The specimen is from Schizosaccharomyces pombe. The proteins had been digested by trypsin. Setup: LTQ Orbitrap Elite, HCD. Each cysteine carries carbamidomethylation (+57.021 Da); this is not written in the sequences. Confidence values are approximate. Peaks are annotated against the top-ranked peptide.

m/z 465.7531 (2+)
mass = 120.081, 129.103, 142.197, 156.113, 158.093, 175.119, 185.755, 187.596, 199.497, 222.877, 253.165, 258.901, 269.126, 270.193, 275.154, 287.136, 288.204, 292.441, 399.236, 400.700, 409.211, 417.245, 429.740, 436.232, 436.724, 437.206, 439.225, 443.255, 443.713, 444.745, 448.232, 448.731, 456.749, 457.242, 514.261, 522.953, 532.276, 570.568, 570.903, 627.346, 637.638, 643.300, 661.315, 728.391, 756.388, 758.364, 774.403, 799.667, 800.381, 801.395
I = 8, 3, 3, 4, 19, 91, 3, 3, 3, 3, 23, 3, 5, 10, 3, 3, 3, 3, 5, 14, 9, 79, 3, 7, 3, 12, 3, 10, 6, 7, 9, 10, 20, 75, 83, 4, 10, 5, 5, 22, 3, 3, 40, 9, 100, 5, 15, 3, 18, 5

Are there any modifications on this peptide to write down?
No modification to report.

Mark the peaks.
175.119 y1, 417.245 y3, 532.276 y4, 661.315 y5, 409.211 y6^2, 270.193 b2, 399.236 b3, 514.261 b4, 627.346 b5, 756.388 b6, 158.093 y1-NH3, 287.136 y2-NH3, 643.300 y5-H2O, 400.700 y6-NH3^2, 253.165 b2-NH3, 728.391 a6, 456.749 precursor-H2O^2, 457.242 precursor-NH3^2

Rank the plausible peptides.
LREDLER
Certainty: 90%

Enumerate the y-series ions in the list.
y1, y3, y4, y5 and y6.

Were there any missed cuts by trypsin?
Cleavage was missed after R2, for a total of 1.

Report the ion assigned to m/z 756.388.
The identity of the m/z 756.388 peak is b6: the first 6 residues (LREDLE), charge 1+.

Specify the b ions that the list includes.
b2, b3, b4, b5 and b6.